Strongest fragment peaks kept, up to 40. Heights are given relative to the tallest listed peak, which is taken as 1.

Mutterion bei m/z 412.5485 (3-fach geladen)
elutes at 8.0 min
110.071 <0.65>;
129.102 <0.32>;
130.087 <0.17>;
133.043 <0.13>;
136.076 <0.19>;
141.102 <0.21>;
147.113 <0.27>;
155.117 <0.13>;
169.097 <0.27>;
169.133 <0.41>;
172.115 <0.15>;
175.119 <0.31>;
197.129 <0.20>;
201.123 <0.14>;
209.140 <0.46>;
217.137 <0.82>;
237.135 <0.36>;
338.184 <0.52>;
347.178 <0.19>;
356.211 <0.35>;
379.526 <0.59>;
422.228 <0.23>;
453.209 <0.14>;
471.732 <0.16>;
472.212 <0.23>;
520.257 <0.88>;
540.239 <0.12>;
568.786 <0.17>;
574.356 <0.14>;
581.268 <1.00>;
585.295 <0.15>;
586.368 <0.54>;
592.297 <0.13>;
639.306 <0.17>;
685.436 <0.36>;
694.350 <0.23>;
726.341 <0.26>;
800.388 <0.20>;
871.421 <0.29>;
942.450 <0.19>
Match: VPPAASQLC(cam)HR - 99%
Chemical formula: C52H86N18O15S
Matched intensity: 38%
Cleavages seen: 8 of 10
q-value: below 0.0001
Precursor neutral mass: 1234.624 Da
Residues whose order the peaks leave open: S6-Q7, C9-H10
Fragment ions:
m/z 175.12: y1
m/z 472.21: y3
m/z 585.30: y4
m/z 800.39: y6
m/z 871.42: y7
m/z 942.45: y8
m/z 471.73: y8^2+
m/z 520.26: y9^2+
m/z 347.18: y9^3+
m/z 568.79: y10^2+
m/z 379.53: y10^3+
m/z 197.13: b2
m/z 169.13: a2
m/z 110.07: H immonium
m/z 133.04: C(cam) immonium

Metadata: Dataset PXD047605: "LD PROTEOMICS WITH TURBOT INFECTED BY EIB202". The sample derives from Scophthalmus maximus. The sample: material: liver lipid droplets; time: 48 hours post-injection; treatment: PBS injection (control). Digestion protease: trypsin. Instrument and fragmentation method: Q Exactive HF, HCD.